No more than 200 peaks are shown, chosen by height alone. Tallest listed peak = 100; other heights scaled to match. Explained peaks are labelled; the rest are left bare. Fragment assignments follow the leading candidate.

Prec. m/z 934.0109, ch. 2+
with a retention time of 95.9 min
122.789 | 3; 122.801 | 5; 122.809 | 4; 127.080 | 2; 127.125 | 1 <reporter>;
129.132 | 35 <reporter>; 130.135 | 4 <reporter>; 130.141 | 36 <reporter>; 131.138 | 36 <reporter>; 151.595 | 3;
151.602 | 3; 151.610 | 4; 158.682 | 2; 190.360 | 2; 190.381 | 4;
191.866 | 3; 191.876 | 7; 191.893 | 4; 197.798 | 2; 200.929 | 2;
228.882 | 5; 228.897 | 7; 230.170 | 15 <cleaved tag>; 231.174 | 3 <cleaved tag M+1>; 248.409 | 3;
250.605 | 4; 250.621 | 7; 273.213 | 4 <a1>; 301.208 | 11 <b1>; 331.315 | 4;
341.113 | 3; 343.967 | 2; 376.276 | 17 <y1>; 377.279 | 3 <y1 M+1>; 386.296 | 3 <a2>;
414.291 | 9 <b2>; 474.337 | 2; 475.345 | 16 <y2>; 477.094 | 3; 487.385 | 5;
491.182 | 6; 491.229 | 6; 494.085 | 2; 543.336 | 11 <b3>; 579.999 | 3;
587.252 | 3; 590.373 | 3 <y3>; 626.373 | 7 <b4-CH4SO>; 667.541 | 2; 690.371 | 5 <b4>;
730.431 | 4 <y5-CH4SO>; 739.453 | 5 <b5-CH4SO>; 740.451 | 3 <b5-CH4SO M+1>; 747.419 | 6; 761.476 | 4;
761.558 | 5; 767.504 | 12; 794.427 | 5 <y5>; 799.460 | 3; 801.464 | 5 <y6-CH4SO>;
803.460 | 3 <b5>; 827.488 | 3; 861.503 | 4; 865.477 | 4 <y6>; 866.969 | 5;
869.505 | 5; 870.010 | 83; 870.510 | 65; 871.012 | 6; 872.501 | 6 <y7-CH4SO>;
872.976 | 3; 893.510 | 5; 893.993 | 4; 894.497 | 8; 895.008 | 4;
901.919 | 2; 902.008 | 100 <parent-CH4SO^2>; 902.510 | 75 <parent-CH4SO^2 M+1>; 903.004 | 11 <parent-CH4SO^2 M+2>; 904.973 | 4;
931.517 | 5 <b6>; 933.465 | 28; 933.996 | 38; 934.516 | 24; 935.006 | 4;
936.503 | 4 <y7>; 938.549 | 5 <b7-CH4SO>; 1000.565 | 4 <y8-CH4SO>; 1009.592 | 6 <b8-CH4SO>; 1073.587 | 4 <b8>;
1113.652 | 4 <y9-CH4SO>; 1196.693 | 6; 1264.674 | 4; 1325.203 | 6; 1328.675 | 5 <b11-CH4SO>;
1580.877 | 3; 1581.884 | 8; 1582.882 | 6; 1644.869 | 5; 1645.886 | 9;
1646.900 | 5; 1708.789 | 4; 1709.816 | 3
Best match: [TMT6plex]-AIEM[Oxidation]LQAAGM[Oxidation]DVK[TMT6plex]
Conf.: 0.99
Modifications: a TMT 6/10/11-plex tag on the N-terminus, oxidation on M4, oxidation on M10 and a TMT 6/10/11-plex tag on K13
Elemental formula: C74[13C]8H141N17[15N]2O25S2
Precursor mass error: +4.1 ppm
Backbone bonds with an ion: 11 of 12
Protein: Asparagine--tRNA ligase (asnS, A0A180CAK3)
Location: 285-297
Observed mass: 1866.007 Da
Order taken from the database: G9-M10

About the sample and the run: The origin of the sample is Lacticaseibacillus rhamnosus. Sample conditions: strain: BS-Pro-8 (KCTC 15876BP); material: bacterial vesicles (extracellular vesicles and cell-derived vesicles, pooled); method: TMT 6-plex, nano-LC C18, Orbitrap Exploris 480; tmt channels: extracellular vesicles and cell-derived vesicles. Protease: trypsin. Precursor fragmentation: HCD.